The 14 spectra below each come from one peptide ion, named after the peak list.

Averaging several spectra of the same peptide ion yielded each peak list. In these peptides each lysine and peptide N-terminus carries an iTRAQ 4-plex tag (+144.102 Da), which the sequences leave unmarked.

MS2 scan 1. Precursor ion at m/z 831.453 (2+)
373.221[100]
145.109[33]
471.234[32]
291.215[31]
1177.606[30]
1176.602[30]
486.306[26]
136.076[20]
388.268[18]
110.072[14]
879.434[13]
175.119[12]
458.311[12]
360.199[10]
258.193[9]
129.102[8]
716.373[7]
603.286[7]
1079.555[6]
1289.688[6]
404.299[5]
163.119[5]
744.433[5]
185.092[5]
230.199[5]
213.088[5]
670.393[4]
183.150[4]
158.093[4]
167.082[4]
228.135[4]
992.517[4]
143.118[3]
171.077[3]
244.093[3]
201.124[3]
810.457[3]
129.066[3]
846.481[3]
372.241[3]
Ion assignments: 175.119 is y1 +R; 360.199 is y3 +QG; 603.286 is y5 +NE; 716.373 is y6 +L; 879.434 is y7 +Y; 992.517 is y8 +I; 1079.555 is y9 +S; 1176.602 is y10 +P; 1289.688 is y11 +L; 258.193 is b1 +L; 373.221 is b2 +D; 486.306 is b3 +L; 670.393 is b5 +PS; 158.093 is y1-NH3; 471.234 is y4-H2O; 230.199 is a1; 458.311 is a3; 167.082 is PS-H2O internal; 185.092 is PS internal; 201.124 is SI internal; 228.135 is LN internal; 244.093 is NE internal; 136.076 is Imm-Y; 145.109 is whole tag; 1177.606 is y10 13C
Putative peptide: LDLPSIYLNEQGR
Probability: 0.99
Also possible: -
Order not fixed by the main ion series: N9-E10, Q11-G12

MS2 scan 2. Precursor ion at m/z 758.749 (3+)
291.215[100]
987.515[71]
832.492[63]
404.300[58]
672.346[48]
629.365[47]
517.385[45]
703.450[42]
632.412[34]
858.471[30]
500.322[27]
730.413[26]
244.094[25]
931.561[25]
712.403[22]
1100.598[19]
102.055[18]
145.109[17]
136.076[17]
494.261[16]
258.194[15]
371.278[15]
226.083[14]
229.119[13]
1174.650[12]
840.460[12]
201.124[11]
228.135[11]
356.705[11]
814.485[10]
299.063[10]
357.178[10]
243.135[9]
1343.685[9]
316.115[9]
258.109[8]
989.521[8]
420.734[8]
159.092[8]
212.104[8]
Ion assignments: 291.215 is y1 +K; 404.300 is y2 +I; 517.385 is y3 +L; 632.412 is y4 +D; 703.450 is y5 +A; 832.492 is y6 +E; 931.561 is y7 +V; 1174.650 is y9 +NE; 258.194 is b1 +L; 371.278 is b2 +I; 500.322 is b3 +E; 629.365 is b4 +E; 730.413 is b5 +T; 858.471 is b6 +Q; 987.515 is b7 +E; 1100.598 is b8 +L; 1343.685 is b10 +NE; 814.485 is y6-H2O; 712.403 is b5-H2O; 840.460 is b6-H2O; 201.124 is EV-CO internal; 226.083 is NE-H2O internal; 228.135 is LN internal; 229.119 is EV internal; 243.135 is IE internal; 244.094 is NE internal; 258.109 is QE internal; 316.115 is EAD internal; 357.178 is ELN internal; 102.055 is Imm-E; 145.109 is whole tag
Putative peptide: LIEETQELNEVEADLIK
Probability: 0.99
Also possible: -
Order not fixed by the main ion series: N9-E10

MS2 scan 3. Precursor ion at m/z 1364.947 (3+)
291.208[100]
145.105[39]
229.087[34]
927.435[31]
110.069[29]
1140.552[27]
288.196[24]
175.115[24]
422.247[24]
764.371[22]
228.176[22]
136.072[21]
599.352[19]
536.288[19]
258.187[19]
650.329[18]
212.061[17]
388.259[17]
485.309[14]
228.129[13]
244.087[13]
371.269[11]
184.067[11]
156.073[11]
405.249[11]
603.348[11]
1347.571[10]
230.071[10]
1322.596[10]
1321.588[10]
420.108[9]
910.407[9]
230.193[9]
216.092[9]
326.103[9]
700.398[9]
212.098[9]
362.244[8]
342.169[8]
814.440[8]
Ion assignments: 291.208 is y1 +K; 422.247 is y2 +M; 536.288 is y3 +N; 650.329 is y4 +N; 764.371 is y5 +N; 927.435 is y6 +Y; 1140.552 is y8 +NV; 258.187 is b1 +L; 371.269 is b2 +I; 485.309 is b3 +N; 599.352 is b4 +N; 700.398 is b5 +T; 814.440 is b6 +N; 910.407 is y6-NH3; 230.193 is a1; 216.092 is NT internal; 228.129 is IN internal; 229.087 is NN internal; 230.071 is DN internal; 244.087 is NE internal; 342.169 is INN internal; 136.072 is Imm-Y; 145.105 is whole tag
Putative peptide: LINNTNNGNNSSMYNNTNNEDNNEINVYNNNMK
Probability: 0.90
Also possible: -
Order not fixed by the main ion series: N7-I25, N26-V27

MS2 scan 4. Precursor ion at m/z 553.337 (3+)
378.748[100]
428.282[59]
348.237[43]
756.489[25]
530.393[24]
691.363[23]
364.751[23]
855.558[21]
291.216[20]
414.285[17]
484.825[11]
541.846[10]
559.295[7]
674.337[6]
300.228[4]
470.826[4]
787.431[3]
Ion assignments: 291.216 is y1 +K; 348.237 is y2 +G; 530.393 is b2 +KI; 756.489 is b4 +PE; 378.748 is b4²⁺; 855.558 is b5 +V; 428.282 is b5²⁺; 484.825 is b6²⁺ +I; 541.846 is b7²⁺ +N; 559.295 is y4-NH3
Putative peptide: KIPEVINNNGK
Probability: 0.99
Also possible: -
Order not fixed by the main ion series: K1-I2, P3-E4

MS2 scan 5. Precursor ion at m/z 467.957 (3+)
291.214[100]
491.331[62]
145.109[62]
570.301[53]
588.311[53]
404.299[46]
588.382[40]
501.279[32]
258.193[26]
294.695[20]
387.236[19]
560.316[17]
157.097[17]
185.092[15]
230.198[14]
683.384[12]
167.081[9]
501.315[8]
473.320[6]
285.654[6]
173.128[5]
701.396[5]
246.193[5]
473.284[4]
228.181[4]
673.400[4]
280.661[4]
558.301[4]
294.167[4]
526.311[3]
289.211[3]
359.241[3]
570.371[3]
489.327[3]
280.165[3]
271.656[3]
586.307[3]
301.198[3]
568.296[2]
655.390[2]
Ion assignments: 291.214 is y1 +K; 404.299 is y2 +L; 491.331 is y3 +S; 588.382 is y4 +P; 294.695 is y4²⁺; 301.198 is y7³⁺ +SLL; 258.193 is b1 +I; 387.236 is b2 +E; 501.279 is b3 +N; 588.311 is b4 +S; 701.396 is b5 +L; 473.320 is y3-H2O; 570.371 is y4-H2O; 570.301 is b4-H2O; 683.384 is b5-H2O; 230.198 is a1; 359.241 is a2; 473.284 is a3; 560.316 is a4; 673.400 is a5; 157.097 is PS-CO internal; 167.081 is PS-H2O internal; 185.092 is PS internal; 145.109 is whole tag
Putative peptide: IENSLLPSLK
Probability: 0.99
Also possible: -
Order not fixed by the main ion series: none

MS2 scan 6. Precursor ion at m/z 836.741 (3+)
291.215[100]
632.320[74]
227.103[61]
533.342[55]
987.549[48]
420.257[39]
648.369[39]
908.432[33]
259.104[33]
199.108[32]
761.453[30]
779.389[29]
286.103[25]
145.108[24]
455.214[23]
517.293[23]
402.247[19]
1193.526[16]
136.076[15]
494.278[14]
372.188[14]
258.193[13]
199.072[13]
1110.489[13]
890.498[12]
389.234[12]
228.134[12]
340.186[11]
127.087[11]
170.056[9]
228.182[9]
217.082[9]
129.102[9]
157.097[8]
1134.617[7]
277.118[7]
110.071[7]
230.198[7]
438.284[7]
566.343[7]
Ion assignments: 291.215 is y1 +K; 420.257 is y2 +E; 533.342 is y3 +L; 648.369 is y4 +D; 761.453 is y5 +I; 890.498 is y6 +E; 258.193 is b1 +I; 389.234 is b2 +M; 517.293 is b3 +Q; 632.320 is b4 +D; 779.389 is b5 +F; 908.432 is b6 +E; 1110.489 is b8 +SD; 402.247 is y2-H2O; 1193.526 is b9-H2O; 230.198 is a1; 199.072 is ES-H2O internal; 217.082 is ES internal; 259.104 is FE-H2O internal; 277.118 is FE internal; 145.108 is whole tag
Putative peptide: IMQDFESDTFFP(+15.99)EIDLEK
Probability: 0.98
Also possible: -
Order not fixed by the main ion series: S7-D8, T9-P12

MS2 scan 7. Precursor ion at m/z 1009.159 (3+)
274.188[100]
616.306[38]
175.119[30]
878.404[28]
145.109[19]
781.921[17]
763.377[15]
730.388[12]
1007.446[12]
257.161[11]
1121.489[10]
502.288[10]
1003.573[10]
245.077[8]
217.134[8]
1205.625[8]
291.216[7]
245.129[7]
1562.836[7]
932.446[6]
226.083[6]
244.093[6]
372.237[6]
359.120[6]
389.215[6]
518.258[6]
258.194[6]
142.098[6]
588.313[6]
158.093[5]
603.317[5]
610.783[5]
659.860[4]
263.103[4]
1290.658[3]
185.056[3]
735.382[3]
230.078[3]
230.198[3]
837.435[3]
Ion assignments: 175.119 is y1 +R; 274.188 is y2 +V; 389.215 is y3 +D; 518.258 is y4 +E; 1003.573 is y7 +NKV; 502.288 is y7²⁺; 1205.625 is y9 +SD; 603.317 is y9²⁺; 659.860 is y10²⁺ +I; 1562.836 is y12 +PF; 781.921 is y12²⁺; 258.194 is b1 +I; 372.237 is b2 +N; 616.306 is b4 +DE; 763.377 is b5 +F; 878.404 is b6 +D; 1007.446 is b7 +E; 1121.489 is b8 +N; 158.093 is y1-NH3; 257.161 is y2-NH3; 837.435 is y13-H2O²⁺; 230.198 is a1; 588.313 is a4; 735.382 is a5; 217.134 is PF-CO internal; 226.083 is EN-H2O internal; 230.078 is ND internal; 244.093 is EN internal; 245.077 is DE internal; 245.129 is PF internal; 263.103 is FD internal; 359.120 is NDE internal; 145.109 is whole tag
Putative peptide: INDEFDENVNEPFISDNKVEDVR
Probability: 0.99
Also possible: -
Order not fixed by the main ion series: D3-E4, V9-E11, P12-F13, S15-D16, N17-V19

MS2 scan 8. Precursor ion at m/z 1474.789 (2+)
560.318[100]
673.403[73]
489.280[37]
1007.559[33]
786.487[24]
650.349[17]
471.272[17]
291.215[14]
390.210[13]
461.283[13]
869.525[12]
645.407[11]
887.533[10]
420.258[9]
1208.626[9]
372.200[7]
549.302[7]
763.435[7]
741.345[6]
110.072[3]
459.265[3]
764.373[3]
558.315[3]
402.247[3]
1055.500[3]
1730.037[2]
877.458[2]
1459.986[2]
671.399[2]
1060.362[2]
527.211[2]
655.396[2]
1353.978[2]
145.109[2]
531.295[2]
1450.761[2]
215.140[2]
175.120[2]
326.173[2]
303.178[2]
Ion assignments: 291.215 is y1 +K; 420.258 is y2 +E; 549.302 is y3 +E; 650.349 is y4 +T; 763.435 is y5 +I; 1007.559 is y7 +PF; 1208.626 is y9 +SN; 1450.761 is y11 +EI; 303.178 is b2 +GT; 390.210 is b3 +S; 489.280 is b4 +V; 560.318 is b5 +A; 673.403 is b6 +L; 786.487 is b7 +I; 887.533 is b8 +T; 402.247 is y2-H2O; 531.295 is y3-H2O; 372.200 is b3-H2O; 471.272 is b4-H2O; 655.396 is b6-H2O; 869.525 is b8-H2O; 461.283 is a4; 645.407 is a6; 215.140 is IT internal; 326.173 is PVE internal; 459.265 is PFIT internal; 145.109 is whole tag
Putative peptide: GTSVALITPVEGTQEISNPFITEEK
Probability: 0.99
Also possible: -
Order not fixed by the main ion series: G1-T2, P9-Q14, E15-I16, S17-N18, P19-F20

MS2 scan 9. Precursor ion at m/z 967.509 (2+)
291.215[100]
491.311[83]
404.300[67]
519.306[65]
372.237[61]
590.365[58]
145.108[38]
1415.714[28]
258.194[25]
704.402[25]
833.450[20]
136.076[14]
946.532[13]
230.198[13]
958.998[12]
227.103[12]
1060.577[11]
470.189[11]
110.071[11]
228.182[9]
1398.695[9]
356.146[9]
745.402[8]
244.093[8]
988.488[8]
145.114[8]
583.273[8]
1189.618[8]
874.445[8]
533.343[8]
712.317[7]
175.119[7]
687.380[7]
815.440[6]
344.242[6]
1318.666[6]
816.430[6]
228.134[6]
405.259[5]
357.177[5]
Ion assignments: 291.215 is y1 +K; 404.300 is y2 +I; 533.343 is y3 +E; 590.365 is y4 +G; 704.402 is y5 +N; 833.450 is y6 +E; 946.532 is y7 +L; 1060.577 is y8 +N; 1189.618 is y9 +E; 1318.666 is y10 +E; 1415.714 is y11 +P; 258.194 is b1 +L; 372.237 is b2 +N; 519.306 is b3 +F; 745.402 is b5 +PE; 874.445 is b6 +E; 988.488 is b7 +N; 687.380 is y5-NH3; 815.440 is y6-H2O; 816.430 is y6-NH3; 1398.695 is y11-NH3; 230.198 is a1; 344.242 is a2; 491.311 is a3; 958.998 is p-NH3²⁺; 227.103 is PE internal; 228.134 is NL internal; 244.093 is EN internal; 356.146 is PEE internal; 357.177 is ENL internal; 470.189 is PEEN internal; 583.273 is PEENL internal; 712.317 is PEENLE internal; 145.108 is whole tag
Putative peptide: LNFPEENLENGEIK
Probability: 0.99
Also possible: -
Order not fixed by the main ion series: none

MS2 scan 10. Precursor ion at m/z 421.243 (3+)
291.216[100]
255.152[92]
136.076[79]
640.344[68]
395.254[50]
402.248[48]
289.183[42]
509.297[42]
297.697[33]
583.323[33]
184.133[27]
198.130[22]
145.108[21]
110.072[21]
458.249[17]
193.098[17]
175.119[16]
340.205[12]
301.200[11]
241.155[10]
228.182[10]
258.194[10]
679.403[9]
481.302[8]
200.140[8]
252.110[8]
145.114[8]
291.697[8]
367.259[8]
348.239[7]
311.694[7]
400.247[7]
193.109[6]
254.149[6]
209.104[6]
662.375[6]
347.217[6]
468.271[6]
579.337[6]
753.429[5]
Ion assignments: 291.216 is y1 +K; 583.323 is y3 +YE; 640.344 is y4 +G; 753.429 is y5 +L; 258.194 is b1 +L; 395.254 is b2 +H; 198.130 is b2²⁺; 509.297 is b3 +N; 255.152 is b3²⁺; 311.694 is b4²⁺ +L; 679.403 is b5 +G; 340.205 is b5²⁺; 402.248 is y2-H2O; 662.375 is b5-NH3; 367.259 is a2; 481.302 is a3; 252.110 is HN internal; 110.072 is Imm-H; 136.076 is Imm-Y; 145.108 is whole tag
Putative peptide: LHNLGYEK
Probability: 0.99
Also possible: -
Order not fixed by the main ion series: Y6-E7

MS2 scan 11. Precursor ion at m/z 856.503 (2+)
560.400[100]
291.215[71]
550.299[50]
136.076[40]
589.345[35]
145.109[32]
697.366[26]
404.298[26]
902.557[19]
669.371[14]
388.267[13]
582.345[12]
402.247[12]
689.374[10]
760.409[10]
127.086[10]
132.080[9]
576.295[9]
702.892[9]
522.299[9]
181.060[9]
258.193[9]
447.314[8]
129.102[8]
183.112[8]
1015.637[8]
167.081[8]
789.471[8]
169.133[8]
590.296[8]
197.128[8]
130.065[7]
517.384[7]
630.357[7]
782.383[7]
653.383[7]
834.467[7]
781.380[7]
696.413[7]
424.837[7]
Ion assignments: 291.215 is y1 +K; 447.314 is y2 +R; 560.400 is y3 +I; 789.471 is y5 +ND; 902.557 is y6 +L; 1015.637 is y7 +I; 258.193 is b1 +L; 550.299 is b3 +YE; 697.366 is b4 +F; 702.892 is b10-NH3²⁺; 522.299 is a3; 669.371 is a4; 136.076 is Imm-Y; 145.109 is whole tag
Putative peptide: LYEFILNDIRK
Probability: 0.99
Also possible: -
Order not fixed by the main ion series: Y2-E3, N7-D8

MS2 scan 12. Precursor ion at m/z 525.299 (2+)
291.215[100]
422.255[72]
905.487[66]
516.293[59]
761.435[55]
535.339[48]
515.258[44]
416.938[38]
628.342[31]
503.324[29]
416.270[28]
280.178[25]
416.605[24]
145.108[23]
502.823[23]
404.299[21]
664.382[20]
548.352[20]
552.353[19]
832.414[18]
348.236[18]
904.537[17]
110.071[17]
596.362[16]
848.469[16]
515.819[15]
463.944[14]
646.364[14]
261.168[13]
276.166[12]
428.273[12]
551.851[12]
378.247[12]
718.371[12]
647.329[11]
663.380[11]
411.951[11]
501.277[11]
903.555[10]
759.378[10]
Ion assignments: 291.215 is y1 +K; 422.255 is y2 +M; 535.339 is y3 +I; 664.382 is y4 +E; 761.435 is y5 +P; 848.469 is y6 +S; 515.258 is b4; 628.342 is b5 +I; 759.378 is b6 +M; 646.364 is y4-H2O; 261.168 is a2; 516.293 is p-H2O²⁺; 145.108 is whole tag
Putative peptide: GSPEIMK
Probability: 0.99
Also possible: -
Order not fixed by the main ion series: none

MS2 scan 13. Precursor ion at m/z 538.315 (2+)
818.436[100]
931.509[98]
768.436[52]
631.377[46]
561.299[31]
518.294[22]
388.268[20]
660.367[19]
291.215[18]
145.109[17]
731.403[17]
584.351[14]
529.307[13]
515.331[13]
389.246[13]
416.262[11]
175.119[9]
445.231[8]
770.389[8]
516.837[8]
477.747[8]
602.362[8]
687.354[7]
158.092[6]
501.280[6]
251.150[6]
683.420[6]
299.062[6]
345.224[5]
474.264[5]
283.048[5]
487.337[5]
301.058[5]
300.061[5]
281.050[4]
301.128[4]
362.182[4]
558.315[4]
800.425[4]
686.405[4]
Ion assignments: 175.119 is y1 +R; 474.264 is y4 +VAE; 561.299 is y5 +S; 660.367 is y6 +V; 731.403 is y7 +A; 818.436 is y8 +S; 345.224 is b2 +IS; 416.262 is b3 +A; 515.331 is b4 +V; 602.362 is b5 +S; 158.092 is y1-NH3; 800.425 is y8-H2O; 584.351 is b5-H2O; 683.420 is b6-H2O; 388.268 is a3; 487.337 is a4; 529.307 is p-H2O²⁺; 145.109 is whole tag
Putative peptide: ISAVSVAER
Probability: 0.99
Also possible: -
Order not fixed by the main ion series: V6-E8

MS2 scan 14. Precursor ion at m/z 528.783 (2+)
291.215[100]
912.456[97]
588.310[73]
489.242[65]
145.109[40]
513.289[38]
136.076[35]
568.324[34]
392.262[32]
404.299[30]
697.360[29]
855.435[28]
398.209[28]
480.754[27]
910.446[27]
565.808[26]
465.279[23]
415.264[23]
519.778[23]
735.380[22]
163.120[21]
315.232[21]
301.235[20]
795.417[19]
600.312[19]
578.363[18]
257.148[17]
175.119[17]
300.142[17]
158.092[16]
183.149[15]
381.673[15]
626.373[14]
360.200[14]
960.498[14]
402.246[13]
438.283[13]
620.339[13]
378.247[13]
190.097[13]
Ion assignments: 175.119 is y1 +R; 568.324 is y4 +VFF; 697.360 is y5 +E; 855.435 is y7 +SA; 360.200 is b3 +GSA; 489.242 is b4 +E; 588.310 is b5 +V; 735.380 is b6 +F; 158.092 is y1-NH3; 519.778 is p-H2O²⁺; 145.109 is whole tag
Putative peptide: GSAEVFFR
Probability: 0.99
Also possible: -
Order not fixed by the main ion series: S2-A3

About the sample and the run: The sample derives from Plasmodium falciparum. These are HCD spectra.